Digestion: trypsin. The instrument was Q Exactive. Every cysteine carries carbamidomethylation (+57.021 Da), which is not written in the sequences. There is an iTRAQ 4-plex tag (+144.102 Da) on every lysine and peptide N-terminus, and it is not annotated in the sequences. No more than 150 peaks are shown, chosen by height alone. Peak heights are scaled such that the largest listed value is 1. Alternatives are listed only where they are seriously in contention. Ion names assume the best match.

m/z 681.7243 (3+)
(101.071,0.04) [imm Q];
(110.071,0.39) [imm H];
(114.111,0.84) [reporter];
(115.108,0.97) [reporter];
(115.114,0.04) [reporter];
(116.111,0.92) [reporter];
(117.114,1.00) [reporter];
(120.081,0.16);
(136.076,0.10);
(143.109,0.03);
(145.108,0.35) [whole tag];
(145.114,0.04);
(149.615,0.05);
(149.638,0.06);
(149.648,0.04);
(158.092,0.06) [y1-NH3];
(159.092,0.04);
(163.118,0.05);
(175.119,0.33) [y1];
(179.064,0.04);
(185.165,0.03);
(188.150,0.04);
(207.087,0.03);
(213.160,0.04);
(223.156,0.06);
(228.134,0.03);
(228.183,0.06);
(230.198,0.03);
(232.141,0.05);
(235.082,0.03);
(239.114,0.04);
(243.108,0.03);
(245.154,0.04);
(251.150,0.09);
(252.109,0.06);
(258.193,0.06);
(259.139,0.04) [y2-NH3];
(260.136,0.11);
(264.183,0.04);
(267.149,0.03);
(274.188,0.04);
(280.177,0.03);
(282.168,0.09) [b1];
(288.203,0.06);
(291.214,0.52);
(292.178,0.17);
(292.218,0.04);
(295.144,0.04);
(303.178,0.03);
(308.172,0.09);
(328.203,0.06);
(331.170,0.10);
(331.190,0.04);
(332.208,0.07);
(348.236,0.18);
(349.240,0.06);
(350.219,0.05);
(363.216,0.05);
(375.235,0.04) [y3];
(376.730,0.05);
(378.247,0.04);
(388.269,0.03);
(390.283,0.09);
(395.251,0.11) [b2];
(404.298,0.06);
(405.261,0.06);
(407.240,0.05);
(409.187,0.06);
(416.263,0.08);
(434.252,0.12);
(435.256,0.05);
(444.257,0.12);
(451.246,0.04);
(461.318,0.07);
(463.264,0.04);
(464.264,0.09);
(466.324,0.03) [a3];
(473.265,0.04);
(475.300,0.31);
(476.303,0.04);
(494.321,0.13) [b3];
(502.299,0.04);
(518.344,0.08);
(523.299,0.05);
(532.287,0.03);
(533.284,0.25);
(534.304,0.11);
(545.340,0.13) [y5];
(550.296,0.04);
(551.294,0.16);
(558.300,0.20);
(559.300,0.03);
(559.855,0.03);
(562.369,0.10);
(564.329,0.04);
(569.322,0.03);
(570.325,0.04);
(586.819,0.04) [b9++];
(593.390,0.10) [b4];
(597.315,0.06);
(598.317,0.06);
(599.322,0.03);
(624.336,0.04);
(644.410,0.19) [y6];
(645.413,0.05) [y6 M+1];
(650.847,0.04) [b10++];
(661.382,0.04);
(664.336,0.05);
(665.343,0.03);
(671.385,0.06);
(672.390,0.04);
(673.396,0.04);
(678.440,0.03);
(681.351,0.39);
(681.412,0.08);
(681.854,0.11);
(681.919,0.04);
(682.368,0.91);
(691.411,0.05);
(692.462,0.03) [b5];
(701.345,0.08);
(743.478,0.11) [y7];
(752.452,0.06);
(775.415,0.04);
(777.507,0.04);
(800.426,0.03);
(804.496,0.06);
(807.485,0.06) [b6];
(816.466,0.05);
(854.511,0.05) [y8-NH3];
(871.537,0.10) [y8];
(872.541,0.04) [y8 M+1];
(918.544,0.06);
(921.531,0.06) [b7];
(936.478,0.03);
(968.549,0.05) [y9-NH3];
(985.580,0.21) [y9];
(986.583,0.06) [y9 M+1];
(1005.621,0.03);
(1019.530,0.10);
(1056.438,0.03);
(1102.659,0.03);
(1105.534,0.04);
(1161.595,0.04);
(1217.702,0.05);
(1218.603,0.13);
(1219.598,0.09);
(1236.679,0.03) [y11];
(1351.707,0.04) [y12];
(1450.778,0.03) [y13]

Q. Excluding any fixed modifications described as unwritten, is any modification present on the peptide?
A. No reportable modification.

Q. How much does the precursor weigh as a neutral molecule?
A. M = (m/z − 1.00728) × 3 = 2042.151 Da.

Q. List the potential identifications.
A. HLVVVDNHNQVVGLVTR (99%)

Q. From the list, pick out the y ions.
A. y1, y3, y5, y6, y7, y8, y9, y11, y12 and y13.

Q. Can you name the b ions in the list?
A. b1, b2, b3, b4, b5, b6, b7, b9 and b10.

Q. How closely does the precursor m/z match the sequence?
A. Calculated m/z: 681.7242; error: +0.2 ppm.

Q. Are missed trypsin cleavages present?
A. None.